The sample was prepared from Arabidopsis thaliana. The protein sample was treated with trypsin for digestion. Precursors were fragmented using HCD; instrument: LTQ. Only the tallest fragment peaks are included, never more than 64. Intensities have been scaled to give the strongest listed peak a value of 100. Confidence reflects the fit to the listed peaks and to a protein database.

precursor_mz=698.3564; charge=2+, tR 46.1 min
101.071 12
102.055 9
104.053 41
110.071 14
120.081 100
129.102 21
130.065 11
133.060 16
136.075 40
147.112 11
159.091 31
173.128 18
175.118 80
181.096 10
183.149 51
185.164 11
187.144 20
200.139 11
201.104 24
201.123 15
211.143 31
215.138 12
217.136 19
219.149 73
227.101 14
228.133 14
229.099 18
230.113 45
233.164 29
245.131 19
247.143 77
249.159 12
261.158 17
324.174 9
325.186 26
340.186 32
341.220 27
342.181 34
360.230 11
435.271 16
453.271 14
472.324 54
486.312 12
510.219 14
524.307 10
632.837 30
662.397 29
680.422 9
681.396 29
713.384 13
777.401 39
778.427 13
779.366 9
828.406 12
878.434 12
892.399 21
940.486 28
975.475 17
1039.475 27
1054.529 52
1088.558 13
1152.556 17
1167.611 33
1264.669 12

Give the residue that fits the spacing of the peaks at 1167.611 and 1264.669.
With a residue mass of 97.053, proline (P) matches the gap of 97.058.

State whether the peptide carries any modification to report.
None.

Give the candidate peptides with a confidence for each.
- MPLNYDQVFIR 99%

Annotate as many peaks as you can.
y1 at 175.118, y3 at 435.271, y5 at 662.397, y7 at 940.486, y8 at 1054.529, y9 at 1167.611, y10 at 1264.669, y10 2+ at 632.837, b2 at 229.099, b3 at 342.181, b3-H2O at 324.174, a2 at 201.104, internal PLN at 325.186, internal VFI at 360.230, immonium Q at 101.071, immonium M at 104.053, immonium F at 120.081, immonium Y at 136.075

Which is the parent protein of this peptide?
Alkaline/neutral invertase A, mitochondrial (INVA, Q9FXA8), residues 163 to 173; it is shared, with other genes numbering 4.

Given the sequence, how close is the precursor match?
The expected m/z is 698.3581, making the error -2.4 ppm.

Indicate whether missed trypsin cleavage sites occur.
Count: 0.